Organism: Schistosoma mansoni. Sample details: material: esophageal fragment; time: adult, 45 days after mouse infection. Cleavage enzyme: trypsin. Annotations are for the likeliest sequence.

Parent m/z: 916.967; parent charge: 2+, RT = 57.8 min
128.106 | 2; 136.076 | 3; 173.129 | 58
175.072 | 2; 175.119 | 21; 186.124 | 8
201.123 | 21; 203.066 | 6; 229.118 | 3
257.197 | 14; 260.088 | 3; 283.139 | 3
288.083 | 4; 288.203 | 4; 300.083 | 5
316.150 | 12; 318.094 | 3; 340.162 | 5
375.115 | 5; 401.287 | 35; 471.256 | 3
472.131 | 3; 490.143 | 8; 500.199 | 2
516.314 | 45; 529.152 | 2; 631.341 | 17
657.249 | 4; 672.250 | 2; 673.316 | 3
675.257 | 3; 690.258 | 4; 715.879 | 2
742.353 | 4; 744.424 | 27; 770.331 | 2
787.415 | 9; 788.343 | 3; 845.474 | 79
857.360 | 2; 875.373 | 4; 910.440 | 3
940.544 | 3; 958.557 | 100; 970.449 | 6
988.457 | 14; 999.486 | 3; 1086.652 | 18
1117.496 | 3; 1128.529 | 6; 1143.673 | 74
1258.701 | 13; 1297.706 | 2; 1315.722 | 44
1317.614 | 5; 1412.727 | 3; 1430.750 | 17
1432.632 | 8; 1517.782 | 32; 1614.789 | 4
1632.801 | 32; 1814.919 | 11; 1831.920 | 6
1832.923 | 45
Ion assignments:
* 173.129 = a2
* 175.072 = internal DS-CO
* 175.119 = y1
* 186.124 = internal GK
* 201.123 = b2
* 203.066 = internal DS
* 229.118 = internal ID
* 260.088 = internal SDG
* 288.083 = internal DGD
* 288.203 = y2
* 300.083 = internal DSD-H2O
* 316.150 = b3
* 318.094 = internal DSD
* 375.115 = internal DSDG
* 401.287 = y3
* 500.199 = b5-H2O
* 516.314 = y4
* 631.341 = y5
* 672.250 = b7-H2O
* 690.258 = b7
* 715.879 = y13^2
* 744.424 = y6
* 845.474 = y7
* 857.360 = b9-H2O
* 875.373 = b9
* 940.544 = y8-H2O
* 958.557 = y8
* 970.449 = b10-H2O
* 988.457 = b10
* 1086.652 = y9
* 1143.673 = y10
* 1258.701 = y11
* 1297.706 = y12-H2O
* 1315.722 = y12
* 1317.614 = b13
* 1412.727 = y13-H2O
* 1430.750 = y13
* 1432.632 = b14
* 1517.782 = y14
* 1614.789 = y15-H2O
* 1632.801 = y15
* 1832.923 = precursor
Plausible peptides:
1. SIDSDGDGKLTLDDLIR: secure
Modifications: none; Explained intensity: 88%; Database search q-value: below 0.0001; Protein: Putative calmodulin-3 (CaM-3) (G4VR86); Position in protein: 48-64; Order taken from the database: S1-I2
Probably mixed in: AYHEQLSVAEITNAC[Carbamidomethyl]FEPANQMVK, charge 3, m/z 917.43; its peaks: b6 742.353, y7 787.415, b9 999.486, b10 1128.529